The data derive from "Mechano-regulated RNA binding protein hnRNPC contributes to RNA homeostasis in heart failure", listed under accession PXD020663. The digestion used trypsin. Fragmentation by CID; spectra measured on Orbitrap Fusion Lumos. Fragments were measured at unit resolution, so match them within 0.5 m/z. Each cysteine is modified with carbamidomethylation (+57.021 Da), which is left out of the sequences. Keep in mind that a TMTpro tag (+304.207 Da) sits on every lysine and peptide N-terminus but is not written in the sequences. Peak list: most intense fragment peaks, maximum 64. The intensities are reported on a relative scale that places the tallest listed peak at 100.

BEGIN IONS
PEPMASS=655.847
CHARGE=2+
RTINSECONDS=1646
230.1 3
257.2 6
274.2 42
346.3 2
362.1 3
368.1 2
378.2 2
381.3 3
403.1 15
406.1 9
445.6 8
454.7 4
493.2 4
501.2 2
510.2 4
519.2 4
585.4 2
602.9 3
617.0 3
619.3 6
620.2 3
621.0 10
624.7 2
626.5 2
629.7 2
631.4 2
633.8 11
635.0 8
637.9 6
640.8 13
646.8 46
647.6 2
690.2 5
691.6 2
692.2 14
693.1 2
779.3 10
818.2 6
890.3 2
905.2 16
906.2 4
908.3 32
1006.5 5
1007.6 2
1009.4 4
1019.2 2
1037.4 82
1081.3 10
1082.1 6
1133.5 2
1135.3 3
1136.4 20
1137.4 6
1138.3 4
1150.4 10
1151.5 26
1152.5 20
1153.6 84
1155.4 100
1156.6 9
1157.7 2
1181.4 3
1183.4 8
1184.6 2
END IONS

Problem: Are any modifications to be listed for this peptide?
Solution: Modifications to report: none.

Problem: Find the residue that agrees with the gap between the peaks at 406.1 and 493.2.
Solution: Spacing 87.1 -> serine (S), residue mass 87.0.

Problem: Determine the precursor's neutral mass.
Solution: It comes to 1309.679 Da, via (m/z − 1.00728) × 2.

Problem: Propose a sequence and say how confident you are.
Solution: TSQASEEVR
How sure: 99%

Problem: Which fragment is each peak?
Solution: 274.2 -> y2 | 378.2 -> a1 | 403.1 -> y3 | 406.1 -> b1 | 493.2 -> b2 | 619.3 -> y5 | 620.2 -> y5 iso1 | 646.8 -> prec-H2O^2+ | 690.2 -> y6 | 692.2 -> b4 | 693.1 -> b4 iso1 | 779.3 -> b5 | 818.2 -> y7 | 890.3 -> b6-H2O | 905.2 -> y8 | 906.2 -> y8 iso1 | 908.3 -> b6 | 1009.4 -> a7 | 1037.4 -> b7 | 1136.4 -> b8 | 1137.4 -> b8 iso1